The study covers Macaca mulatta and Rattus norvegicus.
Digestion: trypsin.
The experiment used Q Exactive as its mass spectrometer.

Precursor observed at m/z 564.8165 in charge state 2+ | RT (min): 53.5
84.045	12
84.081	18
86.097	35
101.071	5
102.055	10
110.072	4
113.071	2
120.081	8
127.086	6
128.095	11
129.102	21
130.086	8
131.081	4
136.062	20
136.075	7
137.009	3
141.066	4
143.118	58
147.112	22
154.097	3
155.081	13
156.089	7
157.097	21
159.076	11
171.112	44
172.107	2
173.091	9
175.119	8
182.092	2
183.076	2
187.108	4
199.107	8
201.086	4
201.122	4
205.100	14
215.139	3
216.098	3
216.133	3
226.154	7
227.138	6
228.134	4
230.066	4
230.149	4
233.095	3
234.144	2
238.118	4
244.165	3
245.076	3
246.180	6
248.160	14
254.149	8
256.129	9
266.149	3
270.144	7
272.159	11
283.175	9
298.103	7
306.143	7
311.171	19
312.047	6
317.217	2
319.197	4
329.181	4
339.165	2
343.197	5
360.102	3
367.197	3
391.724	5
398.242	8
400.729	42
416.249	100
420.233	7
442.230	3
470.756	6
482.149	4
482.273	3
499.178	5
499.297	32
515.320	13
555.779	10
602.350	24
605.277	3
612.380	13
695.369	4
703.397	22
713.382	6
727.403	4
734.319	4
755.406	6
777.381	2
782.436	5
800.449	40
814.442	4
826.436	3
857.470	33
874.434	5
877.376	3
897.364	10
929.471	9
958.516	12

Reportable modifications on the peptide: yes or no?
None.

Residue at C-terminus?
Lysine (K)

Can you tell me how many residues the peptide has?
Length: 12 residues.

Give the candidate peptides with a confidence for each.
#1 GLTGPTSVPATK - 99%

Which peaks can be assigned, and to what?
147.112 y1 | 248.160 y2 | 319.197 y3 | 416.249 y4 | 515.320 y5 | 602.350 y6 | 703.397 y7 | 800.449 y8 | 400.729 y8^2+ | 857.470 y9 | 958.516 y10 | 171.112 b2 | 272.159 b3 | 329.181 b4 | 713.382 b8 | 129.102 y1-H2O | 130.086 y1-NH3 | 230.149 y2-H2O | 398.242 y4-H2O | 343.197 y7-H2O^2+ | 782.436 y8-H2O | 391.724 y8-H2O^2+ | 420.233 y9-H2O^2+ | 470.756 y10-H2O^2+ | 254.149 b3-H2O | 311.171 b4-H2O | 695.369 b8-H2O | 143.118 a2 | 244.165 a3 | 127.086 internal GP-CO | 131.081 internal TG-CO | 141.066 internal TG-H2O | 155.081 internal GP | 159.076 internal TG | 173.091 internal AT | 187.108 internal SV | 199.107 internal PT | 215.139 internal LT | 238.118 internal TGP-H2O | 256.129 internal TGP | 270.144 internal PAT | 84.081 imm. K-NH3 | 86.097 imm. L/I

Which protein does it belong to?
Zinc finger piccolo-type domain-containing protein (EGK_11633, G7MIM0, Macaca mulatta), residues 2942 to 2953 (not unique: other genes encoding it, 1).

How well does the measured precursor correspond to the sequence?
m/z (calc) = 564.8166; error = -0.2 ppm.